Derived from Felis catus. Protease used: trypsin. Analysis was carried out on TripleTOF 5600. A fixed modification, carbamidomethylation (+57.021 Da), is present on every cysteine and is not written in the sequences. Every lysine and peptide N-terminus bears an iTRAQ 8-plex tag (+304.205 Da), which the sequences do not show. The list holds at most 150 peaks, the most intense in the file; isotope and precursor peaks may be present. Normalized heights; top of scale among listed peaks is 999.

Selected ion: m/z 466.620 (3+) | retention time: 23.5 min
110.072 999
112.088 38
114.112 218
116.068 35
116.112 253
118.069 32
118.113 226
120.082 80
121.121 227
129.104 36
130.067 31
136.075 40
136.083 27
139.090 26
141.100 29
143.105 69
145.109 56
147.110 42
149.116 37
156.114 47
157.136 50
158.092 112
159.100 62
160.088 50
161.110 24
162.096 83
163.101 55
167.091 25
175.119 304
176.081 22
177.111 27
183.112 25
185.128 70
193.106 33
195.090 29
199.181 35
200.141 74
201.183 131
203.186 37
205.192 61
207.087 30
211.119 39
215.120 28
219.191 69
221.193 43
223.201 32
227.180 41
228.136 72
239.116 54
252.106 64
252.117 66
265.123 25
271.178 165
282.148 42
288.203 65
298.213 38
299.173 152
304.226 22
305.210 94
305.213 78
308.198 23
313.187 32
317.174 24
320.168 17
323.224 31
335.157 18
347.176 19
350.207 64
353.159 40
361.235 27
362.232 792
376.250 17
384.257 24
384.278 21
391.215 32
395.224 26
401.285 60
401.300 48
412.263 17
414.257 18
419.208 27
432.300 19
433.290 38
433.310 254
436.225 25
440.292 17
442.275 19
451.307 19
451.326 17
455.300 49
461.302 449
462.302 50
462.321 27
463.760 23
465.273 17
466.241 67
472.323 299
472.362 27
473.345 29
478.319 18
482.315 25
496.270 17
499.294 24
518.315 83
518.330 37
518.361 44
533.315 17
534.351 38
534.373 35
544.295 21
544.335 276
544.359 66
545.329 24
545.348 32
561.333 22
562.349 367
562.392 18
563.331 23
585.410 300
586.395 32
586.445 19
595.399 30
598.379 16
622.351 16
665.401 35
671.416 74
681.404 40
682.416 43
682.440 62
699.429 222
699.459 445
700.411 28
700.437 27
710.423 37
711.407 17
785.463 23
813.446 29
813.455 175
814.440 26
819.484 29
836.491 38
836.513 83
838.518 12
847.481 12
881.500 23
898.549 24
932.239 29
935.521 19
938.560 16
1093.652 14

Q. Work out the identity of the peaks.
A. 175.119 [y1 +R] | 288.203 [y2 +L] | 401.285 [y3 +L] | 472.323 [y4 +A] | 585.410 [y5 +I] | 699.459 [y6 +N] | 836.513 [y7 +H] | 362.232 [b1 +G] | 461.302 [b2 +V] | 562.349 [b3 +T] | 350.207 [b4(2+) +H] | 813.455 [b5 +N] | 499.294 [b7(2+) +IA] | 158.092 [y1-17] | 271.178 [y2-17] | 384.257 [y3-17] | 455.300 [y4-17] | 682.416 [y6-17] | 819.484 [y7-17] | 544.335 [b3-18] | 681.404 [b4-18] | 433.310 [a2] | 534.351 [a3] | 785.463 [a5] | 699.429 [p(2+)] | 185.128 [int(IA)] | 200.141 [int(NI-28)] | 211.119 [int(TH-28)] | 228.136 [int(NI)] | 239.116 [int(TH)] | 298.213 [int(IAL)] | 299.173 [int(NIA)] | 353.159 [int(THN)] | 466.241 [int(THNI)] | 110.072 [imm(H)] | 112.088 [imm(R-17)] | 305.213 [tag ion] | 114.112 [reporter] | 116.112 [reporter] | 118.113 [reporter] | 121.121 [reporter] | 462.302 [b2 isotope]

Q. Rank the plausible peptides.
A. GVTHNIALLR - firm